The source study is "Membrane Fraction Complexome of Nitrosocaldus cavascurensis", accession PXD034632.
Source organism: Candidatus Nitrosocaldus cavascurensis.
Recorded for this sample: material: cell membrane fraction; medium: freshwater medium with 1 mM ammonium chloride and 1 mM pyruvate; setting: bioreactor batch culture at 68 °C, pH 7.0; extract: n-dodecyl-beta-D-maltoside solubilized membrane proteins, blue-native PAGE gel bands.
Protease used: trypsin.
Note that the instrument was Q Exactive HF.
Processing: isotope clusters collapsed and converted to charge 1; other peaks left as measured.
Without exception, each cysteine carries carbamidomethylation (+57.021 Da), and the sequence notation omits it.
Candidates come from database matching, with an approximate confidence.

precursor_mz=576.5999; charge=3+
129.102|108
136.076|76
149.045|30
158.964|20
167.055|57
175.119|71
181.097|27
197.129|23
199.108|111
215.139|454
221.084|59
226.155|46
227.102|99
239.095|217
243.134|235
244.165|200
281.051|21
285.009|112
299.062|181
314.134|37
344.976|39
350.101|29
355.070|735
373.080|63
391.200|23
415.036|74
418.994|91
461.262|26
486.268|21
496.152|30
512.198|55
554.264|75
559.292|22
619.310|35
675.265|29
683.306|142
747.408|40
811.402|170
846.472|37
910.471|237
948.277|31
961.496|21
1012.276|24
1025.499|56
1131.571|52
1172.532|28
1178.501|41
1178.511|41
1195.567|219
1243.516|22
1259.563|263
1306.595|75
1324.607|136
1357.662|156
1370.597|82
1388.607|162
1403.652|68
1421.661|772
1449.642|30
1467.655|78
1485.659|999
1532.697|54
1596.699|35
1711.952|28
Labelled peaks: [(244.165, "y2"), (391.200, "y3"), (554.264, "y4"), (683.306, "y5"), (811.402, "y6"), (910.471, "y7"), (1025.499, "y8"), (1172.532, "y9"), (1259.563, "y10"), (1388.607, "y11"), (1485.659, "y12"), (243.134, "b2"), (129.102, "y1-H2O"), (226.155, "y2-H2O"), (619.310, "y5-CH4SO"), (747.408, "y6-CH4SO"), (846.472, "y7-CH4SO"), (961.496, "y8-CH4SO"), (1195.567, "y10-CH4SO"), (1324.607, "y11-CH4SO"), (1370.597, "y11-H2O"), (1421.661, "y12-CH4SO"), (1467.655, "y12-H2O"), (1596.699, "y13-H2O"), (215.139, "a2"), (199.108, "internal-EP-CO"), (227.102, "internal-EP"), (314.134, "internal-PES"), (350.101, "internal-SM[Oxidation]D"), (675.265, "internal-PESM[Oxidation]DV"), (136.076, "imm. Y")]
Top candidate: IEPESM[Oxidation]DVKEYM[Oxidation]PK [secure]
Modifications: oxidation on M6 and oxidation on M12
Theoretical neutral mass: 1726.7794 Da
Bonds covered: 11 of 13
Precursor neutral mass: 1726.778 Da
Stretches of unproven order: I1-E2, P13-K14